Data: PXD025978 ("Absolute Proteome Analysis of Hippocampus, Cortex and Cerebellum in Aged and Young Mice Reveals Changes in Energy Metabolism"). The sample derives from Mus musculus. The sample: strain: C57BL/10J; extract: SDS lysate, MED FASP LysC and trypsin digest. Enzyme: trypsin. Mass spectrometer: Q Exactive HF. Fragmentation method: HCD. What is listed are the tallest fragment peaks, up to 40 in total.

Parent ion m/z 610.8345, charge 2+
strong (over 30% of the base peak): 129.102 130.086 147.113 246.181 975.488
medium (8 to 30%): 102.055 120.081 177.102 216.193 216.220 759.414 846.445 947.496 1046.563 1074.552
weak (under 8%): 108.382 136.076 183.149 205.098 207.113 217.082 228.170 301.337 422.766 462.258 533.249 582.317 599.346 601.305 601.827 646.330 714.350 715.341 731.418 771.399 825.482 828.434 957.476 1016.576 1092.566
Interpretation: GFGDRLLSEVK 99%
Modified residues: none; Calculated mass: 1219.6561 Da; Mass error: -1.3 ppm; Intensity explained: 86%; Backbone bonds with an ion: 8 of 10; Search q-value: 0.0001; Neutral mass: 1219.654 Da; Stretches of unproven order: G1-F2, G3-D4
Peak assignments: immonium E = 102.06, immonium F = 120.08, y1-H2O = 129.10, y1-NH3 = 130.09, y1 = 147.11, a2 = 177.10, b2 = 205.10, SE internal = 217.08, y2-H2O = 228.17, y2 = 246.18, y7++ = 422.77, y4 = 462.26, b5 = 533.25, precursor-H2O++ = 601.83, b6 = 646.33, a7 = 731.42, b7 = 759.41, b8-H2O = 828.43, b8 = 846.45, a9 = 947.50, b9-H2O = 957.48, b9 = 975.49, y9 = 1016.58, a10 = 1046.56, b10 = 1074.55